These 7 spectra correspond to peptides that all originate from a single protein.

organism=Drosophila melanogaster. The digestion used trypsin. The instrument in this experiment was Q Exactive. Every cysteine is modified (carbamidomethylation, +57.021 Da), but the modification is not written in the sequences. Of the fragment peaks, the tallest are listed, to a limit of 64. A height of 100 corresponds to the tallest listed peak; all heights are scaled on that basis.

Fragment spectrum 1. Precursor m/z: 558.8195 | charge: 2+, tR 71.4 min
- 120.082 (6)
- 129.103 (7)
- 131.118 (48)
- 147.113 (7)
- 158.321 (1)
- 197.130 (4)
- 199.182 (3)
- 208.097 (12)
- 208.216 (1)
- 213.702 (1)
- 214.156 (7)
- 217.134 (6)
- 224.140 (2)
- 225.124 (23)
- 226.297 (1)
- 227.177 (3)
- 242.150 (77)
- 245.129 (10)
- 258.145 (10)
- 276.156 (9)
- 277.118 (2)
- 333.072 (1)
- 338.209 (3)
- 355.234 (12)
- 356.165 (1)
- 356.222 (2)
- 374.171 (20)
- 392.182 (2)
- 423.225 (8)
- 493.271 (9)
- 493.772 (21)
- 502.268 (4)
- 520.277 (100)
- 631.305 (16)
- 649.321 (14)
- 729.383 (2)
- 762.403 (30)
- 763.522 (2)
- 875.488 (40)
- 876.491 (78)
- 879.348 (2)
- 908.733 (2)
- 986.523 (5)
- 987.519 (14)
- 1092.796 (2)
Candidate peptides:
#1 LQLLEPFEK - near certain, 99%
What each peak is:
520.277: y4
242.150: b2
875.488: y7
762.403: y6
225.124: b2-NH3
374.171: int EPF
631.305: y5-H2O
649.321: y5
355.234: b3
258.145: y2-H2O
245.129: int PF
493.271: y8-H2O++
276.156: y2
423.225: y3
214.156: a2
147.113: y1
129.103: y1-H2O
120.082: immonium F
217.134: int PF-CO
986.523: y8-NH3
502.268: y4-H2O
338.209: b3-NH3
199.182: int LL-CO
227.177: int LL
277.118: int FE
224.140: b2-H2O

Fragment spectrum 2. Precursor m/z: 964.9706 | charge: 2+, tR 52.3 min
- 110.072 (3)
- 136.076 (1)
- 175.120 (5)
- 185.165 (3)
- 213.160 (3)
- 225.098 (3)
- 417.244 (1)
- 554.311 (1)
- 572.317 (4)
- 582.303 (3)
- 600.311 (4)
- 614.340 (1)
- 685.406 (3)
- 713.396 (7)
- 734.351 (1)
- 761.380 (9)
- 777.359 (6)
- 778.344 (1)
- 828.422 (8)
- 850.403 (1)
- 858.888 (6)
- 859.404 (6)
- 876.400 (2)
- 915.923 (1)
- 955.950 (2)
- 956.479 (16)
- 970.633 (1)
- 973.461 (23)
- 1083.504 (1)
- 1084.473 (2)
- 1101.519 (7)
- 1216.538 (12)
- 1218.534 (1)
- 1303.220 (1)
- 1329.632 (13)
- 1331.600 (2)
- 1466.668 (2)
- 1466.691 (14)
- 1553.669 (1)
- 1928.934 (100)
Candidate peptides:
#1 VLYSHLDQPDSQEIER - near certain, 99%
What each peak is:
1928.934: precursor
973.461: y8
956.479: b8
1466.691: y12
1329.632: y11
1216.538: y10
761.380: y6
828.422: b7
713.396: b6
1101.519: y9
777.359: y13++
858.888: y14++
175.120: y1
600.311: b5
572.317: a5
185.165: a2
213.160: b2
110.072: immonium H
582.303: b5-H2O
225.098: int SH
685.406: a6
1084.473: y9-NH3
955.950: precursor-H2O++
876.400: y7
417.244: y3
1083.504: y9-H2O
136.076: immonium Y

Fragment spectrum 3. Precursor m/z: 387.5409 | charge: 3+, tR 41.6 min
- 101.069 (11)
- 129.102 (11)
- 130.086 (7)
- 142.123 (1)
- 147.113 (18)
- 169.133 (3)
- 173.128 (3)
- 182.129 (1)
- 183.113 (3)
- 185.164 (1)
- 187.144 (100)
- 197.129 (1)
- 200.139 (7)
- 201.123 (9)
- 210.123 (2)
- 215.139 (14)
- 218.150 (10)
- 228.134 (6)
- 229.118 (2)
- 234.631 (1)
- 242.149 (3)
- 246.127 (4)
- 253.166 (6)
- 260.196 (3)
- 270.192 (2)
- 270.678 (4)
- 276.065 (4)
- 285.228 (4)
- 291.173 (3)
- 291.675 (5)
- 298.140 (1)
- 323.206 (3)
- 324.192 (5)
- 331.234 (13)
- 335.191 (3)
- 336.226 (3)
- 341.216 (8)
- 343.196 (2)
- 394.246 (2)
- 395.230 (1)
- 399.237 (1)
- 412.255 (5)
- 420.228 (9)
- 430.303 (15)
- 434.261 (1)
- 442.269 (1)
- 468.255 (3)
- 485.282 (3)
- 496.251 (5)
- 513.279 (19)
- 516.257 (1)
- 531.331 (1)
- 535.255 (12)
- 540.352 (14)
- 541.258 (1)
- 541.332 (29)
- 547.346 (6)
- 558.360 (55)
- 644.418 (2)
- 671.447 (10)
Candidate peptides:
#1 LRENLDCIK - near certain, 99%
What each peak is:
513.279: b4
147.113: y1
535.255: y4
129.102: y1-H2O
420.228: y3
130.086: y1-NH3
253.166: b2-NH3
496.251: b4-NH3
260.196: y2
485.282: a4
270.192: b2
399.237: b3
Another precursor seems to contribute: TLQVLAK (2+, m/z 386.75): b2 215.139, y2 218.150, y3 331.234, b3 343.196, y4 430.303, b4 442.269, y5 558.360, y6 671.447

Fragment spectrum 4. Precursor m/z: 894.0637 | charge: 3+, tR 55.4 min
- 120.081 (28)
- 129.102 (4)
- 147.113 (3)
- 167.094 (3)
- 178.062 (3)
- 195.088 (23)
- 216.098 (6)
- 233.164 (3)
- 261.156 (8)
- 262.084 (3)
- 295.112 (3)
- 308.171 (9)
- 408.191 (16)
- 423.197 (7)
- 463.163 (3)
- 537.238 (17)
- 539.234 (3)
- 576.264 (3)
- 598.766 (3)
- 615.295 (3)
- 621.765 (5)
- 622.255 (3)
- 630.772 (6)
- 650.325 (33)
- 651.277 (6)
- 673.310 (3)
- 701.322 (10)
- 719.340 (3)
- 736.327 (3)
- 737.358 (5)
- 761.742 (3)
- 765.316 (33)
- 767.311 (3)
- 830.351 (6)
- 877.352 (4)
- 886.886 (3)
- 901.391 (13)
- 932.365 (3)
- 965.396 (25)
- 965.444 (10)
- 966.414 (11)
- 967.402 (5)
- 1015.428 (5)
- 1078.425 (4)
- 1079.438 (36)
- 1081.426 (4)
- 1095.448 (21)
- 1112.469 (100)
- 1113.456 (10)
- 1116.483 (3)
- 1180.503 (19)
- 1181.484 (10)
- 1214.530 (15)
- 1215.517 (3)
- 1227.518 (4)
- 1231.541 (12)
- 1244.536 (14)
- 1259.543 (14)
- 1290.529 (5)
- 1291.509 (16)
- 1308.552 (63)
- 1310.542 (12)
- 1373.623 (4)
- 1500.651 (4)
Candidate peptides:
#1 GHLDNISNNM(+15.99)FIGATNAENNEM(+15.99)NK - near certain, 99%
What each peak is:
1112.469: b10
1308.552: y12
1079.438: y9
765.316: y6
650.325: b6
120.081: immonium F
965.396: y8
195.088: b2
1095.448: b10-NH3
1180.503: y10
537.238: b5
408.191: y3
1291.509: y12-NH3
1259.543: b11
965.444: b9
701.322: y6-CH4SO
308.171: b3
261.156: y2
423.197: b4
216.098: int TN
651.277: y5
621.765: b11-NH3++
1290.529: y12-H2O
737.358: b7
129.102: y1-H2O
463.163: int SNNM(+15.99)
295.112: int M(+15.99)F
262.084: int NM(+15.99)
167.094: a2
147.113: y1
719.340: b7-H2O

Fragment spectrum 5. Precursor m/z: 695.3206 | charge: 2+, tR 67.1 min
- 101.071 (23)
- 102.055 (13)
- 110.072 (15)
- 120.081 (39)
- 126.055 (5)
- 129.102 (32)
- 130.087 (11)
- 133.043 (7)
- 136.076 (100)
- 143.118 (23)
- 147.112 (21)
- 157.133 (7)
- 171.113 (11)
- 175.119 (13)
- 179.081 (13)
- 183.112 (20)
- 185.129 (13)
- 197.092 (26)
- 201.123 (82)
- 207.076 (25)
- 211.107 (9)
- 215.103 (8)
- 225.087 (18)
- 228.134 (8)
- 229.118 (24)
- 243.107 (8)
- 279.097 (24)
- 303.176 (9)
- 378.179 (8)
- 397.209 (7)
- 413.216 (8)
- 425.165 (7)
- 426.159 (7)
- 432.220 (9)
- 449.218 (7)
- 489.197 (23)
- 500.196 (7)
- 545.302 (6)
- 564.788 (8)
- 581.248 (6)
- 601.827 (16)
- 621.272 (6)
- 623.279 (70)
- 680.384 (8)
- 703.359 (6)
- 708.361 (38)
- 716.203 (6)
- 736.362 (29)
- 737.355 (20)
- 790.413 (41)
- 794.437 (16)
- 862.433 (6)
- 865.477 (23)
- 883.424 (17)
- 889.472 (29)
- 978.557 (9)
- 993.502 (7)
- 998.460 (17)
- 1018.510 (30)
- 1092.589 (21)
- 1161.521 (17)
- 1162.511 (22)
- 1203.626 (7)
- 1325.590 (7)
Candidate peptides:
#1 EVYDFLSSACAK - near certain, 99%
What each peak is:
136.076: immonium Y
201.123: a2
623.279: y6
120.081: immonium F
129.102: y1-H2O
736.362: y7
279.097: int YD
229.118: b2
489.197: b4-H2O
147.112: y1
998.460: y9
1161.521: y10
883.424: y8
102.055: a1
130.087: y1-NH3
211.107: b2-H2O
378.179: y3
133.043: immonium C(cam)
449.218: y4
Another precursor seems to contribute: AVQNLANGLLSYK (2+, m/z 695.89): b2 171.113, y3 397.209, b4 413.216, y7 794.437, y8 865.477, y9 978.557

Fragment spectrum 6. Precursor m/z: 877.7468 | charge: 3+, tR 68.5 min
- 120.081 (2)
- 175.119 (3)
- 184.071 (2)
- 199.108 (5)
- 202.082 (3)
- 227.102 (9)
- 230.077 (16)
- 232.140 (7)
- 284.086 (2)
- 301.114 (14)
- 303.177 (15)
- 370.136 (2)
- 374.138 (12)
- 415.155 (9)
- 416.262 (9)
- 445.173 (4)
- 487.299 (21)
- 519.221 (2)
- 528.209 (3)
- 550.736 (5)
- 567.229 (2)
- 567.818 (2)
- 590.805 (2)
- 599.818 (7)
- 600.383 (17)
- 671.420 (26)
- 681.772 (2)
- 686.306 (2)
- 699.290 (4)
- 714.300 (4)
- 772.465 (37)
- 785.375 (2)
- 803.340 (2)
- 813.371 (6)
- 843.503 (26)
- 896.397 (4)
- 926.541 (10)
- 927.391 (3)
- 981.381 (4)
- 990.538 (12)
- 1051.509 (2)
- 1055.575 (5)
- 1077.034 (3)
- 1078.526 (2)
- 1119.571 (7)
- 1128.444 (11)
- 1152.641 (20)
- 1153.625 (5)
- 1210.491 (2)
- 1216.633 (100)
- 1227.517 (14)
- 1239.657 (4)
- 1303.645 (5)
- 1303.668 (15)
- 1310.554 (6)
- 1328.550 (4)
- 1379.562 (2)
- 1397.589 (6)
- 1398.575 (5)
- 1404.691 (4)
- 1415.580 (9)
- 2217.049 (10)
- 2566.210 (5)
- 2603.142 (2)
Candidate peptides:
#1 NDANPATHCFVTSPEM(+15.99)ATALAIAGR - near certain, 99%
What each peak is:
1216.633: y12
772.465: y8
843.503: y9
671.420: y7
487.299: y5
1152.641: y12-CH4SO
600.383: y6
230.077: b2
303.177: y3
1303.668: y13
1227.517: b11
301.114: b3
990.538: y10
374.138: int PEM(+15.99)
1128.444: b10
926.541: y10-CH4SO
416.262: y4
227.102: int PE
415.155: b4
599.818: y12-H2O++
1119.571: y11
232.140: y2
1397.589: b13-H2O
1310.554: b12-H2O
199.108: int PE-CO
1398.575: b13-NH3
1055.575: y11-CH4SO
981.381: b9
714.300: int PATHCF
445.173: int PEM(+15.99)A
699.290: b13-H2O++
202.082: a2
175.119: y1
1051.509: y20-H2O++
1210.491: b11-NH3
803.340: b8-H2O
120.081: immonium F
284.086: b3-NH3

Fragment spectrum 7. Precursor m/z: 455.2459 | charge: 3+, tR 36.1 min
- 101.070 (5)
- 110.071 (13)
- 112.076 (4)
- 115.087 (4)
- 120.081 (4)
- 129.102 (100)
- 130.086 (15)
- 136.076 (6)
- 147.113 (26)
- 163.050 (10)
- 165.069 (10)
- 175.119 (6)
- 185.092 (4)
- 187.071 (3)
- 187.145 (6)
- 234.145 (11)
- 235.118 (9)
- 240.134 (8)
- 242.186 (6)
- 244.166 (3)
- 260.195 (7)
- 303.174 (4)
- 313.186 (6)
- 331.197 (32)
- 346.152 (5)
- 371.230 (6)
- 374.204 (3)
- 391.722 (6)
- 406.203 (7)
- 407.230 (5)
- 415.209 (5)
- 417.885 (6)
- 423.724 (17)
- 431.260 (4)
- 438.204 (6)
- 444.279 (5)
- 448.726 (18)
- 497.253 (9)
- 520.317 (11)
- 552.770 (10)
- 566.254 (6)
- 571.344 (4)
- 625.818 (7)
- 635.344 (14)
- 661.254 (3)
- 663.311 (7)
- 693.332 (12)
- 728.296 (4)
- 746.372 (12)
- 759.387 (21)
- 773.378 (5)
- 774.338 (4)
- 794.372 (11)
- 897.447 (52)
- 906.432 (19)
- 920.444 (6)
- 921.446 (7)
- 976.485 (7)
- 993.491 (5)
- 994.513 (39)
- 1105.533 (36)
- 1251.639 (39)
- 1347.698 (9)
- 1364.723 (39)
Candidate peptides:
#1 LKEPHGEELPSK - near certain, 99%
What each peak is:
129.102: y1-H2O
331.197: y3
147.113: y1
759.387: y7
448.726: y8++
130.086: y1-NH3
110.071: immonium H
234.145: y2
552.770: y10-H2O++
497.253: y9++
921.446: b8 iso1
625.818: y11++
663.311: int PHGEEL
371.230: b3
313.186: y3-H2O
920.444: b8
242.186: b2
444.279: y4
993.491: y9
303.174: b5++

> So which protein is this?
Aconitate hydratase, mitochondrial (mAcon2, Q8T4D6).

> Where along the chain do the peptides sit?
LRENLDCIK (46-54), VLYSHLDQPDSQEIER (67-82), EVYDFLSSACAK (147-158), NDANPATHCFVTSPEMATALAIAGR (478-502), LKEPHGEELPSK (522-533), LQLLEPFEK (563-571), GHLDNISNNMFIGATNAENNEMNK (606-629).

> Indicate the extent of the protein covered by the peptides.
Of 783 residues, they cover 107 (14%).